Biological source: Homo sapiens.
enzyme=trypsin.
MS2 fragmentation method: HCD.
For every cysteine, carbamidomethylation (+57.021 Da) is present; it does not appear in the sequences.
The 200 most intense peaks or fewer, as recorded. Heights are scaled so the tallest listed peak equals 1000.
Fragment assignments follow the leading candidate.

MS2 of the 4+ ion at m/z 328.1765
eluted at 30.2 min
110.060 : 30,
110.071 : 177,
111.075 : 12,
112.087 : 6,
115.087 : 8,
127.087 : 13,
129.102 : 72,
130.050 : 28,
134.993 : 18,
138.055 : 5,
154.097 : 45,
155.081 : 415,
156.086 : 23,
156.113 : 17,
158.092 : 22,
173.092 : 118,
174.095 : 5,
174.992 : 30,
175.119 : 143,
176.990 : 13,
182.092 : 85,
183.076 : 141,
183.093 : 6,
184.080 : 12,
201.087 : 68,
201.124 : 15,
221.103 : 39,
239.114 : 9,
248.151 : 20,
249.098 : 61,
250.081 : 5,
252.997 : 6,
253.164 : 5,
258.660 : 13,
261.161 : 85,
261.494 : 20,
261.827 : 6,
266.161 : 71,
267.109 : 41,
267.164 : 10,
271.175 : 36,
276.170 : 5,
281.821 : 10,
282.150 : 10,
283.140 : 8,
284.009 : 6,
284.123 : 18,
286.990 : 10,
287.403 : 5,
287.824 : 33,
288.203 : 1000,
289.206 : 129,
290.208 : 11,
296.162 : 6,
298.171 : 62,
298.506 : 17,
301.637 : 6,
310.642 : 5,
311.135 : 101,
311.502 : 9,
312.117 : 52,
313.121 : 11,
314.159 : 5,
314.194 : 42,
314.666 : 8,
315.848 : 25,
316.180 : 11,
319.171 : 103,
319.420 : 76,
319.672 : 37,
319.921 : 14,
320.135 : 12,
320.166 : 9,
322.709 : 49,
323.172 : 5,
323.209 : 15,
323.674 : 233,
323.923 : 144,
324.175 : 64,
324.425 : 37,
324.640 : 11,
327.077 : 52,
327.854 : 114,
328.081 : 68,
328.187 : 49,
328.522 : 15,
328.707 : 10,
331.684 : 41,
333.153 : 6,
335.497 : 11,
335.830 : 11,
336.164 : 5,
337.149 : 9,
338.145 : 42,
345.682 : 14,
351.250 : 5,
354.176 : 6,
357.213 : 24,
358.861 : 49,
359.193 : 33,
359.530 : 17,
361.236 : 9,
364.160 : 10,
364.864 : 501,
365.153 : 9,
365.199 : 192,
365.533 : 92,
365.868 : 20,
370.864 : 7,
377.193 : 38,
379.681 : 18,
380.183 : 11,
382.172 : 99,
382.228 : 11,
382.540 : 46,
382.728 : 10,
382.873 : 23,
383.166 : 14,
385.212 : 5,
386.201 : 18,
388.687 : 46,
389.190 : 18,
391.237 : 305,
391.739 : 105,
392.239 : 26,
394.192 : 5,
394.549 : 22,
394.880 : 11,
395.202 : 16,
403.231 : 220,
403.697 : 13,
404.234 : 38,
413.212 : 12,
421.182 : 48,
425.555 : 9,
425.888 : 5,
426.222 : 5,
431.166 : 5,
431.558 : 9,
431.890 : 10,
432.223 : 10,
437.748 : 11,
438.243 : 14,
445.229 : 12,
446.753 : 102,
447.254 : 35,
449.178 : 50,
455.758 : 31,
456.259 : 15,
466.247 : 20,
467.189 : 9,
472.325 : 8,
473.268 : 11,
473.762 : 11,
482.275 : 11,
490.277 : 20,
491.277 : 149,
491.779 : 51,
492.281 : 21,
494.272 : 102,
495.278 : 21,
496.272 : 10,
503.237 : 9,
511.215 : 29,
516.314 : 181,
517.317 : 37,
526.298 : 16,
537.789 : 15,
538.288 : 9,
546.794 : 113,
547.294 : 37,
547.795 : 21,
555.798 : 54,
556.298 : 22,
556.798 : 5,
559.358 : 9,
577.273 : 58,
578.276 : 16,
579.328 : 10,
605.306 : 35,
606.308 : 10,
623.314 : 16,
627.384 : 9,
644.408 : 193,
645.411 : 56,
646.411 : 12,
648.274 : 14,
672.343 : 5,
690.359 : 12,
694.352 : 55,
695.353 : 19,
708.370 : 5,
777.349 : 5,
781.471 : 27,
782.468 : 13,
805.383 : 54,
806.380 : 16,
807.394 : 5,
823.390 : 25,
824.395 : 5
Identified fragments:
175.119 → y1
288.203 → y2
403.231 → y3
516.314 → y4
258.660 → y4^2+
644.408 → y5
322.709 → y5^2+
781.471 → y6
391.237 → y6^2+
261.161 → y6^3+
455.758 → y7^2+
491.277 → y8^2+
555.798 → y9^2+
394.549 → y10^3+
296.162 → y10^4+
158.092 → y1-NH3
271.175 → y2-NH3
386.201 → y3-NH3
627.384 → y5-NH3
314.194 → y5-NH3^2+
382.228 → y6-H2O^2+
446.753 → y7-H2O^2+
482.275 → y8-H2O^2+
546.794 → y9-H2O^2+
182.092 → b2-H2O
183.076 → b2-NH3
311.135 → b3-H2O
312.117 → b3-NH3
382.172 → b4-H2O
511.215 → b5-H2O
648.274 → b6-H2O
324.640 → b6-H2O^2+
777.349 → b7-NH3
388.687 → b7-H2O^2+
445.229 → b8-H2O^2+
503.237 → b9-NH3^2+
323.674 → precursor-H2O^4+
323.923 → precursor-NH3^4+
173.092 → internal AE-CO
201.087 → internal AE
239.114 → internal EH-CO
249.098 → internal EH-H2O
266.161 → internal HK
267.109 → internal EH
320.135 → internal AEH-H2O
338.145 → internal AEH
357.213 → internal KID
377.193 → internal EHK-H2O
395.202 → internal EHK
467.189 → internal EAEH
494.272 → internal HKID
110.071 → imm(H)
112.087 → imm(R-NH3)
111.075 → imm(H) isotope
174.095 → internal AE-CO isotope
184.080 → b2-NH3 isotope
261.494 → y6^3+ isotope
261.827 → y6^3+ 2nd isotope
267.164 → internal HK isotope
289.206 → y2 isotope
290.208 → y2 2nd isotope
313.121 → b3-NH3 isotope
323.209 → y5^2+ isotope
324.175 → precursor-NH3^4+ isotope
324.425 → precursor-NH3^4+ 2nd isotope
382.728 → y6-H2O^2+ isotope
389.190 → b7-H2O^2+ isotope
391.739 → y6^2+ isotope
392.239 → y6^2+ 2nd isotope
394.880 → y10^3+ isotope
404.234 → y3 isotope
447.254 → y7-H2O^2+ isotope
456.259 → y7^2+ isotope
491.779 → y8^2+ isotope
492.281 → y8^2+ 2nd isotope
495.278 → internal HKID isotope
517.317 → y4 isotope
547.294 → y9-H2O^2+ isotope
547.795 → y9-H2O^2+ 2nd isotope
556.298 → y9^2+ isotope
556.798 → y9^2+ 2nd isotope
645.411 → y5 isotope
646.411 → y5 2nd isotope
782.468 → y6 isotope
Call: QAEAEHKIDLR
Match probability: 99%
Elemental formula: C55H92N18O19
Calculated mass: 1308.6786 Da
Mass error: -1.3 ppm
Share of listed intensity explained: 61%
Taxon: Homo sapiens
Order not shown by the fragments: none